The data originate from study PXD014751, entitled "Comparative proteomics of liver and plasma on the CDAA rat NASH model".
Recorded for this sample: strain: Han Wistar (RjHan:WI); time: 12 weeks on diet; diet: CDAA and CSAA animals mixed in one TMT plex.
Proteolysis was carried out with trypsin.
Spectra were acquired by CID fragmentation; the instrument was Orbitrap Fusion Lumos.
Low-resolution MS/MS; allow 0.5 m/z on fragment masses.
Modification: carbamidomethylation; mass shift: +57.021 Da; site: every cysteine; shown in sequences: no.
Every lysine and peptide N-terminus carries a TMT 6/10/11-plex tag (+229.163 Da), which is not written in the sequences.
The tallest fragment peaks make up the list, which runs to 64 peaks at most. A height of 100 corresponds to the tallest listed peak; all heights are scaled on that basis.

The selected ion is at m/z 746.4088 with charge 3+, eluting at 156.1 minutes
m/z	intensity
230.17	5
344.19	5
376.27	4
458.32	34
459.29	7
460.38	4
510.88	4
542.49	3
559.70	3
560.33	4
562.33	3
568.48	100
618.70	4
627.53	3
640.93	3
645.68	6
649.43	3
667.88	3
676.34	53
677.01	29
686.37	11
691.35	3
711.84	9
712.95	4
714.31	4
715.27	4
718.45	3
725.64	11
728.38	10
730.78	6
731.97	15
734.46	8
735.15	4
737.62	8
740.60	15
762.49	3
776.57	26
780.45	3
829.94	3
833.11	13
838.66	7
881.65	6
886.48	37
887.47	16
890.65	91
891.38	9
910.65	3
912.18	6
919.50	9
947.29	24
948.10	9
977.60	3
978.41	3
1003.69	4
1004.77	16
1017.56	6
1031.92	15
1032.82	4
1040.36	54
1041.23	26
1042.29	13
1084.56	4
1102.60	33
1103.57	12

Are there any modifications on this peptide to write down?
The answer is no.

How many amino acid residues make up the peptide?
Its length is 16 residues.

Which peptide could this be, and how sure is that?
NAFKTDTDAELDLIGR (confidence 0.99)

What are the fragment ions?
y4 = 458.32 | y6 = 686.37 | y8 = 886.48 | y10 = 1102.60 | y13^2+ = 838.66 | y14^2+ = 912.18 | b1 = 344.19 | b3 = 562.33 | b4 = 919.50 | b5^2+ = 510.88 | b6^2+ = 568.48 | b8^2+ = 676.34 | b9^2+ = 711.84 | b10^2+ = 776.57 | b11^2+ = 833.11 | b12^2+ = 890.65 | b15^2+ = 1031.92 | y10-18 = 1084.56 | b13^2+ or y15^2+ = 947.29 | prec-18^3+ = 740.60 | y4 isotope = 459.29 | y8 isotope = 887.47 | y10 isotope = 1103.57

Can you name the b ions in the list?
b1, b3, b4, b5, b6, b8, b9, b10, b11, b12 and b15.

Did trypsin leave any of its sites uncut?
1 missed, following K4.

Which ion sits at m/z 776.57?
The peak at m/z 776.57 is the ion b10^2+, which here means the first 10 residues (NAFKTDTDAE), charge 2+.